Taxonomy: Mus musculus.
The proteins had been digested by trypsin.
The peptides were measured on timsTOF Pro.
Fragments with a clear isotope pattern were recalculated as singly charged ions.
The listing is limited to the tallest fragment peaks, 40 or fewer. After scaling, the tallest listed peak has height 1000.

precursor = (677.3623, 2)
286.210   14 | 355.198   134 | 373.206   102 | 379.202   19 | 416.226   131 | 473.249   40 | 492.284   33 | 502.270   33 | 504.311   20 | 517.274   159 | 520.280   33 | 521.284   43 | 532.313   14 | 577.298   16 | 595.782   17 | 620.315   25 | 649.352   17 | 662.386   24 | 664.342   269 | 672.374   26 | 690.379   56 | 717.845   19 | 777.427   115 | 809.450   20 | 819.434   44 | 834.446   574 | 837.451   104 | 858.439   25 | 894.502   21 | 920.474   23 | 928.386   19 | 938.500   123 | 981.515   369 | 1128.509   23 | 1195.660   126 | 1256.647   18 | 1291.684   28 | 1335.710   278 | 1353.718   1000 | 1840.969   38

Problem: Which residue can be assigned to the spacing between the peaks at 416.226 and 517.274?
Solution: The gap equals 101.048 and corresponds to threonine (T), which has a residue mass of 101.048.

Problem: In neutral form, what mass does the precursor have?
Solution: 1352.710 Da, where the mass equals 2 times (m/z − 1.00728).

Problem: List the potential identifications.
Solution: GTK(+86.04)FGLFTPGSR - strong, 85%; else other - very weak, 15%

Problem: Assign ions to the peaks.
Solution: 355.198 b3-H2O, 373.206 b3, 416.226 y4, 492.284 a4, 502.270 b4-H2O, 517.274 y5, 520.280 b4, 532.313 int(K(+86.04)FGL), 577.298 b5, 662.386 a6, 664.342 y6, 672.374 b6-H2O, 690.379 b6, 777.427 y7, 819.434 b7-H2O, 834.446 y8, 837.451 b7, 938.500 b8, 981.515 y9, 1195.660 y10, 1353.718 precursor

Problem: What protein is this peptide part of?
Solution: Oxygen-dependent coproporphyrinogen-III oxidase, mitochondrial (Cpox, P36552), residues 391 to 402.